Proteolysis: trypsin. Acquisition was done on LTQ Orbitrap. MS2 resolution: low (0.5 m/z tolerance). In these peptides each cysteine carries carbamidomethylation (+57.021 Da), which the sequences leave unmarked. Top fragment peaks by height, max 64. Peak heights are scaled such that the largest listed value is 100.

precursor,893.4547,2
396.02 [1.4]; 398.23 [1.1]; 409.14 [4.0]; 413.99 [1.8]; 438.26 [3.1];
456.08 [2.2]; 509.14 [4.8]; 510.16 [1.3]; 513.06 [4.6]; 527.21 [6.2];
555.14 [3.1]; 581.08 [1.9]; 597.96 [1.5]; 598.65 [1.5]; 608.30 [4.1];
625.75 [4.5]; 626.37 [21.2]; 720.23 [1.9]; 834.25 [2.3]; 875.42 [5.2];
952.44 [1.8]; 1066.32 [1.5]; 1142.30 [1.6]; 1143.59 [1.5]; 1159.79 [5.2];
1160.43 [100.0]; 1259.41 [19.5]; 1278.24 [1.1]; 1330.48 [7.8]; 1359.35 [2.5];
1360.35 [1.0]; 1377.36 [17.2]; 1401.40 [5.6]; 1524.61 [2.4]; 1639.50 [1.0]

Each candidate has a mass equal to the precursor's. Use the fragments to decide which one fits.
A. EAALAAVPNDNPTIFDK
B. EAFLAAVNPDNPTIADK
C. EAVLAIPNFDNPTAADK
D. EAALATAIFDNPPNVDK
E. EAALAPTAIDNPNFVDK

A (EAALAAVPNDNPTIFDK). Tally of matched b and y ions: 16 for A, 4 for B, 2 for C, 5 for D and 6 for E.

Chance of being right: 99%
Fragment ions: 1160.43 is y10; 626.37 is b7; 1259.41 is y11; 1377.36 is b14; 1330.48 is y12; 527.21 is b6; 1401.40 is y13; 509.14 is b6-H2O; 608.30 is b7-H2O; 409.14 is y3; 438.26 is b5-H2O; 1359.35 is b14-H2O; 1524.61 is b15; 834.25 is y7; 456.08 is b5; 720.23 is y6; 1066.32 is b11; 510.16 is b6-H2O M+1; 1360.35 is b14-H2O M+1